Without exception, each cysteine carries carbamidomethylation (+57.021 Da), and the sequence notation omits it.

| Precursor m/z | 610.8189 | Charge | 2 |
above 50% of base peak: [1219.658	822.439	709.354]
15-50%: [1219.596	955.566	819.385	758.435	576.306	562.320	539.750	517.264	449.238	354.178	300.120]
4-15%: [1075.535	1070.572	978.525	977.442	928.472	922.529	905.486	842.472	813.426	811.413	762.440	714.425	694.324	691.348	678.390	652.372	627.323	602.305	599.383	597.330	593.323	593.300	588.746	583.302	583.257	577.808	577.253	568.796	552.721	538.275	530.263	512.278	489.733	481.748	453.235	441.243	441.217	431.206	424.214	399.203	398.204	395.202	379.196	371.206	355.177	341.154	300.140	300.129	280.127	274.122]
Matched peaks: y7 = 822.439 | y6 = 709.354 | y7-64 = 758.435 | y4 = 449.238 | y5 = 562.320 | y6^2 = 355.177 | a5 = 371.206 | y6-18 = 691.348 | y9 = 978.525 | b5 = 399.203 | b6 = 512.278 | b4 = 300.129 | prec-17^2 = 602.305 | y10-17^2 = 538.275 | y10-17 = 1075.535
Best match: GANGVIM[+15.9949]ITSNK
Reliability: 99%
Elemental formula: C50H89N15O18S
Calculated mass: 1219.6231 Da
Precursor error: +0.1 ppm
Share of listed intensity explained: 37%
Bonds covered: 6 of 11
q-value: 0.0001
Observed mass: 1219.623 Da

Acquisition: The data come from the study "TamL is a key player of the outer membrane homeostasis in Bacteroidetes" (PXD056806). Origin (species): Flavobacterium johnsoniae. Conditions of this sample: medium: CYE medium. The proteins had been digested by trypsin. Recorded on timsTOF Pro.